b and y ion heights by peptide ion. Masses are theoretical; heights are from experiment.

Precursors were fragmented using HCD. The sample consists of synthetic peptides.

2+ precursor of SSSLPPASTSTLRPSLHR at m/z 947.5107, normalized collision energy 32
* 175.1190 | 80 (y1)
* 262.1034 | 20 (b3)
* 609.3467 | 30 (y5)
* 760.4206 | 100 (y14²⁺)
* 816.9626 | 10 (y15²⁺)
* 1285.6747 | 10 (b13)
* 1519.8340 | 10 (y14)
* 1719.9025 | 30 (b17)

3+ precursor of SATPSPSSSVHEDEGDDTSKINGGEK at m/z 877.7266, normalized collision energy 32
* 147.1128 | 9 (y1)
* 159.0764 | 72 (b2)
* 260.1241 | 43 (b3)
* 276.1554 | 4 (y2)
* 333.1768 | 5 (y3)
* 390.1983 | 34 (y4)
* 444.2089 | 6 (b5)
* 467.2536 | 7 (y9²⁺)
* 504.2412 | 35 (y5)
* 524.7671 | 12 (y10²⁺)
* 610.7913 | 7 (y12²⁺)
* 617.3253 | 18 (y6)
* 675.3126 | 7 (y13²⁺)
* 732.8260 | 4 (y14²⁺)
* 745.4203 | 7 (y7)
* 797.3474 | 10 (y15²⁺)
* 832.4523 | 9 (y8)
* 865.8768 | 35 (y16²⁺)
* 915.4110 | 6 (y17²⁺)
* 933.5000 | 20 (y9)
* 958.9271 | 7 (y18²⁺)
* 1002.4431 | 18 (y19²⁺)
* 1045.9591 | 20 (y20²⁺)
* 1048.5270 | 13 (y10)
* 1094.4855 | 100 (y21²⁺)
* 1138.0015 | 29 (y22²⁺)
* 1178.5122 | 18 (b24²⁺)
* 1186.5278 | 76 (y23²⁺)
* 1220.5753 | 13 (y12)
* 1237.0516 | 4 (y24²⁺)
* 1349.6179 | 12 (y13)
* 1464.6449 | 10 (y14)
* 1593.6875 | 11 (y15)
* 1730.7463 | 10 (y16)

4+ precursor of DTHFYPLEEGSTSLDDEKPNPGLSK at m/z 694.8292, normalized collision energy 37
* 147.1128 | 14 (y1)
* 217.0819 | 2 (b2)
* 234.1448 | 35 (y2)
* 347.2289 | 7 (y3)
* 354.1408 | 50 (b3)
* 381.1663 | 27 (b6²⁺)
* 404.2504 | 5 (y4)
* 420.7505 | 3 (y8²⁺)
* 437.7083 | 3 (b7²⁺)
* 485.2718 | 4 (y9²⁺)
* 501.2092 | 73 (b4)
* 501.3031 | 71 (y5)
* 542.7853 | 7 (y10²⁺)
* 600.2988 | 15 (y11²⁺)
* 615.3461 | 6 (y6)
* 656.8408 | 14 (y12²⁺)
* 664.2725 | 100 (b5)
* 700.3568 | 17 (y13²⁺)
* 712.3988 | 72 (y7)
* 750.8807 | 7 (y14²⁺)
* 761.3253 | 15 (b6)
* 794.3967 | 6 (y15²⁺)
* 822.9074 | 10 (y16²⁺)
* 840.4938 | 12 (y8)
* 874.4094 | 19 (b7)
* 887.4287 | 4 (y17²⁺)
* 969.5364 | 9 (y9)
* 1003.4520 | 14 (b8)
* 1084.5634 | 10 (y10)
* 1138.5500 | 3 (y21²⁺)
* 1199.5902 | 19 (y11)
* 1312.6743 | 4 (y12)
* 1399.7063 | 6 (y13)

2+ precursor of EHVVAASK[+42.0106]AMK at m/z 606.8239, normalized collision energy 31
* 147.1128 | 6 (y1)
* 267.1088 | 100 (b2)
* 278.1533 | 7 (y2)
* 349.1904 | 9 (y3)
* 366.1772 | 64 (b3)
* 465.2456 | 8 (b4)
* 519.2960 | 7 (y4)
* 536.2827 | 6 (b5)
* 542.3026 | 18 (y10²⁺)
* 606.3279 | 17 (y5)
* 607.3198 | 12 (b6)
* 677.3651 | 27 (y6)
* 694.3519 | 1 (b7)
* 748.4022 | 62 (y7)
* 847.4706 | 96 (y8)
* 864.4574 | 1 (b8)
* 935.4945 | 4 (b9)
* 946.5390 | 68 (y9)
* 1066.5350 | 1 (b10)